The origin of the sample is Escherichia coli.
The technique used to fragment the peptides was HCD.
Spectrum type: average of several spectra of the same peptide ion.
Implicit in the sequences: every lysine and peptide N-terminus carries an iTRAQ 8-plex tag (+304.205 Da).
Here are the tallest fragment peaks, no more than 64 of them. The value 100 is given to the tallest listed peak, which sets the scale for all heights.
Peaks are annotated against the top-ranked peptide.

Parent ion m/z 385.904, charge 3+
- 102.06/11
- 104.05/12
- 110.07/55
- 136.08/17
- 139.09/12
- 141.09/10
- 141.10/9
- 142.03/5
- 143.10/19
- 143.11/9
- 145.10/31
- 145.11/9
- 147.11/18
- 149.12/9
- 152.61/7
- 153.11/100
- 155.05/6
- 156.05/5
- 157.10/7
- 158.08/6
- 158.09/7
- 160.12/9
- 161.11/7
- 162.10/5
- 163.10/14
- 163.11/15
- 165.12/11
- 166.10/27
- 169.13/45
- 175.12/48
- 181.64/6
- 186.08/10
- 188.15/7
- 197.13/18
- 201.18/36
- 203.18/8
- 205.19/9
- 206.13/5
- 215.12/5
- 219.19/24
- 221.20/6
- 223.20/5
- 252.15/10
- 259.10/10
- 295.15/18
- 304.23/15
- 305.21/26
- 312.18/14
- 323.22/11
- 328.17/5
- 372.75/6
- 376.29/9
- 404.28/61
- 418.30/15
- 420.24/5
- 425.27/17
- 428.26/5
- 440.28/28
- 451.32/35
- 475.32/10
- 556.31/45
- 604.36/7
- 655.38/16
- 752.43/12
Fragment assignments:
104.05: immonium M
110.07: immonium H
158.09: y1-NH3+
175.12: y1+
295.15: y2-NH3+
305.21: tag ion
312.18: y2+
328.17: PVM internal
376.29: a1+
404.28: b1+
425.27: y3+
556.31: y4+
655.38: y5+
752.43: y6+
Top hit: VPVMIHR
Chance of being right: 99%
Other candidates: none in contention
Modifications: only the fixed ones; Molecular formula: C45[13C]7H90N15[15N]O11S; Explained intensity: 32%; From protein: Threonine--tRNA ligase (thrS, P0A8M3); Taxon: Escherichia coli; Residues whose order the peaks leave open: none